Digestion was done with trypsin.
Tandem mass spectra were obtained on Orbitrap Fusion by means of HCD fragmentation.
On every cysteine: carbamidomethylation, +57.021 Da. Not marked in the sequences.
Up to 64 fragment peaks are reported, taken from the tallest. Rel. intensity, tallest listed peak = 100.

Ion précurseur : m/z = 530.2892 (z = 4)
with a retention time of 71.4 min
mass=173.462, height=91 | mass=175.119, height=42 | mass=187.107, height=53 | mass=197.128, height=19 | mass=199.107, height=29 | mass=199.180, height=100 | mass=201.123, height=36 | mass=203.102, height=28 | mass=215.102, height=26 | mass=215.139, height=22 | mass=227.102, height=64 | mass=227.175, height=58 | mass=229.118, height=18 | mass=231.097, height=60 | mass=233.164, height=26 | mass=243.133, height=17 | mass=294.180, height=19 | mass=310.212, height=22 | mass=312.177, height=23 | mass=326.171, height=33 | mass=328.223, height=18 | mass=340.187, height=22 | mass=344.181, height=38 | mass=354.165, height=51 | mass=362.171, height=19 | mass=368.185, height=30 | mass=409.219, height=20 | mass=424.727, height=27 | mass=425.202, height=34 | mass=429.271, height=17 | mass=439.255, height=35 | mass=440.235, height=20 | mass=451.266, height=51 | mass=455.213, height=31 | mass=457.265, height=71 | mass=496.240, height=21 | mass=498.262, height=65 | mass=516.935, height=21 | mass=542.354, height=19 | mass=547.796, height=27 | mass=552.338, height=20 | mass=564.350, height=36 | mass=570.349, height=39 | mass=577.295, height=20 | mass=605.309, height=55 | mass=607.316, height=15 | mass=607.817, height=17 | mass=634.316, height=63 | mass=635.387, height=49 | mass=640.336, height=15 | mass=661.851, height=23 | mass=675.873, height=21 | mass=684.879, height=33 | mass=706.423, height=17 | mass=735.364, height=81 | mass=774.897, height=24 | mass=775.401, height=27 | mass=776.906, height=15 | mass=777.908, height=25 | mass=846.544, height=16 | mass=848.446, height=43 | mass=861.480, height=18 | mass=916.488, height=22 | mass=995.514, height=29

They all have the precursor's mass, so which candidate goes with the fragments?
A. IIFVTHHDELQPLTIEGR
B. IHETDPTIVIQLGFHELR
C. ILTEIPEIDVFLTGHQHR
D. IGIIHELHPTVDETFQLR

ILTEIPEIDVFLTGHQHR, choice C. In terms of matched b and y ions, the counts are 3 for A, 1 for B, 20 for C and 2 for D.

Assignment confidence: almost certain, 99%
Peak annotations: 175.119 is y1 | 187.107 is int. DV-CO | 197.128 is int. LT-H2O | 199.107 is int. PE-CO | 199.180 is a2 | 201.123 is int. ID-CO | 203.102 is int. TE-CO | 215.102 is int. DV | 215.139 is int. LT | 227.102 is int. PE | 227.175 is b2 | 229.118 is int. ID | 231.097 is int. TE | 243.133 is int. EI | 310.212 is b3-H2O | 312.177 is y2 | 326.171 is int. LTE-H2O | 328.223 is b3 | 340.187 is int. EIP | 344.181 is int. LTE | 362.171 is int. DVF | 368.185 is y6++ | 409.219 is int. LTGH | 424.727 is y7++ | 429.271 is a4 | 439.255 is b4-H2O | 440.235 is y3 | 455.213 is int. PEID | 457.265 is b4 | 498.262 is y8++ | 516.935 is y13+++ | 542.354 is a5 | 547.796 is y9++ | 552.338 is b5-H2O | 570.349 is b5 | 577.295 is y4 | 605.309 is y10++ | 634.316 is y5 | 661.851 is y11++ | 735.364 is y6 | 774.897 is y13++ | 775.401 is y13++ M+1 | 848.446 is y7 | 995.514 is y8